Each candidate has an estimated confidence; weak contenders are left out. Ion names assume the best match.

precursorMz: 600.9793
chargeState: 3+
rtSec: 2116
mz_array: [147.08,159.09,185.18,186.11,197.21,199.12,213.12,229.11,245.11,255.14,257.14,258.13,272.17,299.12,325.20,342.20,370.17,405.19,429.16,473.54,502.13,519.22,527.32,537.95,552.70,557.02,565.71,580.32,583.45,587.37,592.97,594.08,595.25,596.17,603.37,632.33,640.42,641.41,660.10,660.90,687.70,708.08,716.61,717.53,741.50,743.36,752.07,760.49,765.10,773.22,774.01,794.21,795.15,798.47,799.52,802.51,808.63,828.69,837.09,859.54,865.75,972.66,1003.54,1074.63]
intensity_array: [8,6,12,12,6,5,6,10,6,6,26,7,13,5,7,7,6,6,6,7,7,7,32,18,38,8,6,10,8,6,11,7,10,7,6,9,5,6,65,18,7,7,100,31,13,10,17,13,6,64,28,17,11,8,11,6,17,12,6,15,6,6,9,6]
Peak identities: 147.08 = y1, 405.19 = y4, 519.22 = y5, 632.33 = y6, 760.49 = y7, 1003.54 = y9, 1074.63 = y10, 537.95 = y10++, 660.10 = y12++, 716.61 = y13++, 773.22 = y14++, 837.09 = y15++, 865.75 = y16++, 257.14 = b3, 370.17 = b4, 798.47 = b8, 799.52 = b15++, 186.11 = y2-H2O, 743.36 = y7-NH3, 580.32 = b6-H2O, 229.11 = a3, 595.25 = parent-H2O+++, 159.09 = immonium W
First choice: AGQLLDEAGWKLNSNGK (confidence 0.99)
Formula: C78H125N23O26 | Calculated monoisotopic mass: 1799.9166 Da | Precursor error: -0.3 ppm | Bonds covered: 13 of 16 | Source protein: Extracellular solute-binding protein family 5 (Ccel_1768, B8I2X6) | Residues: 397-413 | Order not shown by the fragments: D6-E7, G9-W10, S14-N15

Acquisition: The digestion used trypsin. Spectra were recorded on LTQ Orbitrap Elite using HCD fragmentation. The fragment scans are low resolution (about ±0.5 m/z).